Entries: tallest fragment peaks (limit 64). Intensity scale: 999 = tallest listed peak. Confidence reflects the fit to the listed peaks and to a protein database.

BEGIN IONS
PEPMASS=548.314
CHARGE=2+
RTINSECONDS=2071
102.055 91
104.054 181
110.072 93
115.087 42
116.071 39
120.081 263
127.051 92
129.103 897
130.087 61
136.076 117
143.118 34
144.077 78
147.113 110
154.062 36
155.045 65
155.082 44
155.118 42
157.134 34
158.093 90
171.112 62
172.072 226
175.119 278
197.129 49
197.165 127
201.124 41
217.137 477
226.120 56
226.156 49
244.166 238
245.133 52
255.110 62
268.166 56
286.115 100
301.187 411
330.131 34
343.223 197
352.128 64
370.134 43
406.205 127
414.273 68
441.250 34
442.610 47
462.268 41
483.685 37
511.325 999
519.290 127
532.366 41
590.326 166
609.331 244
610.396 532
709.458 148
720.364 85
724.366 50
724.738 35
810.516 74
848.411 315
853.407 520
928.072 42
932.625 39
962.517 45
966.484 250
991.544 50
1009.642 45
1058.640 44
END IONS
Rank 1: NGNTVVPLGPK (99%)
Mods: none
Matched intensity: 45%
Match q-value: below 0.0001
Source protein: ABC transporter, solute-binding protein (FUT82_03370, A0A0B7GUR3)
Fragment annotation: 147.113 y1; 244.166 y2; 301.187 y3; 414.273 y4; 511.325 y5; 610.396 y6; 709.458 y7; 810.516 y8; 172.072 b2; 286.115 b3; 129.103 y1-H2O; 130.087 y1-NH3; 226.156 y2-H2O; 154.062 b2-H2O; 155.045 b2-NH3; 370.134 b4-NH3; 144.077 a2; 268.166 internal-PLG
Probable co-eluting peptide: MLEEAISSGR (2+, m/z 546.77): 175.119 y1; 245.133 b2; 406.205 y4; 519.290 y5; 590.326 y6; 848.411 y8

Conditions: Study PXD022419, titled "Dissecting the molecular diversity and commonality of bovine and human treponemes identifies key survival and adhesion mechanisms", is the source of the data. Sample conditions: material: cell pellet. Protein cleavage by trypsin. Instrument for these spectra: Q Exactive.